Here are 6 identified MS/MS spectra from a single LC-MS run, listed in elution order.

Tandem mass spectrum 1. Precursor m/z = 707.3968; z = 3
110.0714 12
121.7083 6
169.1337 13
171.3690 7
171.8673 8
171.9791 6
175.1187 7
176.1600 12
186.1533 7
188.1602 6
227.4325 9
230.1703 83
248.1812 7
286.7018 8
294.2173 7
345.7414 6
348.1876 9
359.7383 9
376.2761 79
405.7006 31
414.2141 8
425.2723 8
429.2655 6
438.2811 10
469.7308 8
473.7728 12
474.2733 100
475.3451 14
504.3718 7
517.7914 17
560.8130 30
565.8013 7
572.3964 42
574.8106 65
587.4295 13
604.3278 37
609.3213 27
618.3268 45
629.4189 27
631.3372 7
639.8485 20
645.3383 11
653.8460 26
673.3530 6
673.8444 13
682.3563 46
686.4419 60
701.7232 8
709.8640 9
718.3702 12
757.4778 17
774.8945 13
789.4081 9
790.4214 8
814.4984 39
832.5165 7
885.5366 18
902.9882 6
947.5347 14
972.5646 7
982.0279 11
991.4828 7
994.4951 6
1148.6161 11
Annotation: 376.2761 is y1 +K[TMT6plex], 475.3451 is y2 +V, 572.3964 is y3 +P, 286.7018 is y3^2+, 629.4189 is y4 +G, 686.4419 is y5 +G, 757.4778 is y6 +A, 814.4984 is y7 +G, 885.5366 is y8 +A, 972.5646 is y9 +S, 587.4295 is b1 +[TMT6plex]-K[TMT6plex], 294.2173 is b1^2+, 359.7383 is b2^2+ +M, 832.5165 is b3 +N, 947.5347 is b4 +D, 474.2733 is b4^2+, 517.7914 is b5^2+ +S, 1148.6161 is b6 +N, 574.8106 is b6^2+, 618.3268 is b7^2+ +S, 653.8460 is b8^2+ +A, 682.3563 is b9^2+ +G, 774.8945 is b12^2+ +AGG, 565.8013 is b6-18^2+, 609.3213 is b7-18^2+, 645.3383 is b8-17^2+, 673.3530 is b9-18^2+, 673.8444 is b9-17^2+, 701.7232 is parent-17^3+, 230.1703 is cleaved tag
What it could be:
  [TMT6plex]-K[TMT6plex]MNDSNSAGAGGPVK[TMT6plex]	very high
Formula: C81[13C]12H157N22[15N]3O28S | Explained intensity: 70% | Backbone bonds with an ion: 14 of 14

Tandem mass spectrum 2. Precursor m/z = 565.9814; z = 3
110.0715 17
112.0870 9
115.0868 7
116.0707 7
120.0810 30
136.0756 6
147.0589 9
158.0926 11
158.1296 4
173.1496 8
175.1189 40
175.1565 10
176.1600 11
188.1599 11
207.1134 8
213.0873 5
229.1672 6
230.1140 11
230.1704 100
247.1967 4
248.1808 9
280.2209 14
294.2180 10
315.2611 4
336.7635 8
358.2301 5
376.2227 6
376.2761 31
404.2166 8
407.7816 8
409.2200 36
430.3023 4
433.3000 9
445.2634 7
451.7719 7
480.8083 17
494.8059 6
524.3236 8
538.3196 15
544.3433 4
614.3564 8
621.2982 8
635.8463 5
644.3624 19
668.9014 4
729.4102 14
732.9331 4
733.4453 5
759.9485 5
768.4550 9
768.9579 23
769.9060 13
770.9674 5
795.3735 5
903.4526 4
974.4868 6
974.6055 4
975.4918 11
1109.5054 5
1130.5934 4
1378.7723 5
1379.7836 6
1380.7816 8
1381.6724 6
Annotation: 175.1189 is y1 +R, 409.2200 is y3 +SF, 621.2982 is y5 +PD, 1109.5054 is y9, 294.2180 is b1^2+ +[+229.1629]-K[+229.1629], 407.7816 is b3^2+ +LN, 494.8059 is b4^2+ +C[+71.0371], 538.3196 is b5^2+ +S, 644.3624 is b7^2+ +PD, 158.0926 is y1-17, 635.8463 is b7-17^2+, 112.0870 is Imm-R-17, 120.0810 is Imm-F, 230.1704 is cleaved tag
What it could be:
  [+229.1629]-K[+229.1629]LNC[+71.0371]SPDSFR	high

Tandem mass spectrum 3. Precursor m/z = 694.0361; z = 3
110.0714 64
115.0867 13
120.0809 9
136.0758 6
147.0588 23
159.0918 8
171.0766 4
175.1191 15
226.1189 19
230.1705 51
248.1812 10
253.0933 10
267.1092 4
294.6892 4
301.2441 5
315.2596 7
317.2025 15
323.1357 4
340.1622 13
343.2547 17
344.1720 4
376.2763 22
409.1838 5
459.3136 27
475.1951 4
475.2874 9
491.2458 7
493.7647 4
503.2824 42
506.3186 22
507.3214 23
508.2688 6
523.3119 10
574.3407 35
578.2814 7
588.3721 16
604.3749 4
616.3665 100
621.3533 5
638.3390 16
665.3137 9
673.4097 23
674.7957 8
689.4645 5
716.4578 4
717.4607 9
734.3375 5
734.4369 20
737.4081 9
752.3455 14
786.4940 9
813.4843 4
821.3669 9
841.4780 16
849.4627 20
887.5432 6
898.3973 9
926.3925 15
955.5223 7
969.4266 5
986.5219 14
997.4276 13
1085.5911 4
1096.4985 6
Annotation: 376.2763 is y1 +K[+229.1629], 523.3119 is y2 +M[+15.9949], 638.3390 is y3 +D, 737.4081 is y4 +V, 317.2025 is b1 +[+229.1629]-S, 503.2824 is b2 +W, 616.3665 is b3 +L, 841.4780 is b5 +PQ, 955.5223 is b6 +N, 459.3136 is y2-64, 574.3407 is y3-64, 673.4097 is y4-64, 786.4940 is y5-64, 887.5432 is y6-64, 475.2874 is a2, 588.3721 is a3, 813.4843 is a5, 340.1622 is int(PQN), 159.0918 is Imm-W, 230.1705 is cleaved tag
What it could be:
  [+229.1629]-SWLPQNC[+71.0371]TLVDM[+15.9949]K[+229.1629]	high

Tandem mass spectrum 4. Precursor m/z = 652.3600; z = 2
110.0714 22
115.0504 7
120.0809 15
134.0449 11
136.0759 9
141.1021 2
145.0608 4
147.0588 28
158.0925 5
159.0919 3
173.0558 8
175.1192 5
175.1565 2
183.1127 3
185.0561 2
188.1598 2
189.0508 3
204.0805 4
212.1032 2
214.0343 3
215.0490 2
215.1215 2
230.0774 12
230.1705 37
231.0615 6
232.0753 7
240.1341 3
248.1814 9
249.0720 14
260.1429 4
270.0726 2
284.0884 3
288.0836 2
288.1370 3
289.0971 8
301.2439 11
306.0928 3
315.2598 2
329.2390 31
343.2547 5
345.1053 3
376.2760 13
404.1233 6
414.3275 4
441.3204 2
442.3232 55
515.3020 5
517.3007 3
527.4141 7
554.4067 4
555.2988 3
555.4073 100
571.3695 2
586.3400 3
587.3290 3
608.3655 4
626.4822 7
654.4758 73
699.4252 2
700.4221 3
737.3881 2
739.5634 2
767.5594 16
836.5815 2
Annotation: 134.0449 is y1 +D, 249.0720 is y2 +D, 306.0928 is y3 +G, 329.2390 is b1 +[+229.1629]-V, 442.3232 is b2 +L, 555.4073 is b3 +L, 654.4758 is b4 +V, 767.5594 is b5 +L, 231.0615 is y2-18, 288.0836 is y3-18, 345.1053 is y4-18, 301.2439 is a1, 414.3275 is a2, 527.4141 is a3, 626.4822 is a4, 739.5634 is a5, 115.0504 is int(GG), 145.0608 is int(GD-28), 173.0558 is int(GD), 204.0805 is int(C[+71.0371]G-28), 230.0774 is int(GGD), 232.0753 is int(C[+71.0371]G), 260.1429 is int(LC[+71.0371]-28), 288.1370 is int(LC[+71.0371]), 289.0971 is int(C[+71.0371]GG), 404.1233 is int(C[+71.0371]GGD), 230.1705 is cleaved tag
What it could be:
  [+229.1629]-VLLVLC[+71.0371]GGDD	high

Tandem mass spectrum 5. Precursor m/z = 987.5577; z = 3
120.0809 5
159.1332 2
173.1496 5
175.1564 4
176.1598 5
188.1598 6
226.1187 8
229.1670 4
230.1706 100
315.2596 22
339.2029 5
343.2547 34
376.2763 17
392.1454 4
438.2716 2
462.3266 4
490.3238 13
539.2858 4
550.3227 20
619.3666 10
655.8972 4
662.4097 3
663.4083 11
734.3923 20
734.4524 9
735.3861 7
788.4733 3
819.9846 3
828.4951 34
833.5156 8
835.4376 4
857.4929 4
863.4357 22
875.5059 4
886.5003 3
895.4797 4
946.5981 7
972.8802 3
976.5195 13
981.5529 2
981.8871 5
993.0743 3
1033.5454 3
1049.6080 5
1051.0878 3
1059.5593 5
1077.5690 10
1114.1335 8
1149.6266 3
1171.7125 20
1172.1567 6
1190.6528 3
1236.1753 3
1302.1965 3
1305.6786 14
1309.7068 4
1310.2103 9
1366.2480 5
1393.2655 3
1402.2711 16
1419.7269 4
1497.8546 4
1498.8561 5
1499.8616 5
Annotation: 376.2763 is y1 +K[+229.1629], 550.3227 is y2 +C[+71.0371], 663.4083 is y3 +L, 833.5156 is y5 +VA, 946.5981 is y6 +L, 1171.7125 is y8 +PQ, 828.4951 is y12^2+, 993.0743 is y15^2+ +TLD, 1049.6080 is y16^2+ +L, 1236.1753 is y19^2+ +EDE, 1309.7068 is y20^2+ +F, 343.2547 is b1 +[+229.1629]-L, 490.3238 is b2 +F, 619.3666 is b3 +E, 734.3923 is b4 +D, 863.4357 is b5 +E, 976.5195 is b6 +L, 1077.5690 is b7 +T, 1190.6528 is b8 +L, 1305.6786 is b9 +D, 1419.7269 is b10 +N, 895.4797 is b13^2+ +LTR, 1149.6266 is b18^2+, 655.8972 is y9-17^2+, 819.9846 is y12-17^2+, 1059.5593 is b7-18, 315.2596 is a1, 462.3266 is a2, 835.4376 is a5, 981.5529 is parent-18^3+, 981.8871 is parent-17^3+, 226.1187 is int(PQ), 339.2029 is int(PQL), 392.1454 is int(FED), 438.2716 is int(PQLV), 120.0809 is Imm-F, 230.1706 is cleaved tag, 1310.2103 is y20^2+ iso1
What it could be:
  [+229.1629]-LFEDELTLDNLTRPQLVALC[+71.0371]K[+229.1629]	high

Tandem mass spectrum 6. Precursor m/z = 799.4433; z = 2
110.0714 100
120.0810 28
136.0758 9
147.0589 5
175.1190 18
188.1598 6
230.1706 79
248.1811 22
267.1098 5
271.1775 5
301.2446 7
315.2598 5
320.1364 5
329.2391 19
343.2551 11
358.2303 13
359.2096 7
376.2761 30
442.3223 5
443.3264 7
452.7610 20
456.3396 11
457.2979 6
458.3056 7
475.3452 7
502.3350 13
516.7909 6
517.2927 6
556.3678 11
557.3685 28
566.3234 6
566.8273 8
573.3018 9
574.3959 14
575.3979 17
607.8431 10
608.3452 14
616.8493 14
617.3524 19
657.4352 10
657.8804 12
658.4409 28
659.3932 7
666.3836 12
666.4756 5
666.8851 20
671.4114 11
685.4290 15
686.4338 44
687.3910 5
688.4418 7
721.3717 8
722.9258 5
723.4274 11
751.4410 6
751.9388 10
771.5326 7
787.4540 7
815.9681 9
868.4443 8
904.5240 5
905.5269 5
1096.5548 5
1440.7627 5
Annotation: 175.1190 is y1 +R, 502.3350 is y4 +TII, 617.3524 is y5 +D, 359.2096 is b1 +[TMT6plex]-E, 721.3717 is b4 +FTN, 868.4443 is b5 +F, 1096.5548 is b7 +LD, 271.1775 is y2-17, 120.0810 is Imm-F, 230.1706 is cleaved tag
What it could be:
  [TMT6plex]-EFTNFLDTIIR	high
Formula: C71[13C]4H117N16[15N]O21 | Explained intensity: 22% | Backbone bonds with an ion: 6 of 10

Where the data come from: The sample is from Homo sapiens. The study asks how homozygous knockout of HBB in the human erythroid progenitor cell line HUDEP2 leads to up-regulation of HBG1/2 (fetal globin). Wild-type and HBB-knockout cells (three biological replicates each) were compared by ATAC-seq, RNA-seq, TMT-labelled proteomics and TiO2-enriched phosphoproteomics. Experimental condition: strain: HUDEP2; material: cells; mixed conditions: wild type and HBB knockout. The peptides result from digestion with trypsin. Instrument = LTQ Orbitrap; fragmentation = HCD.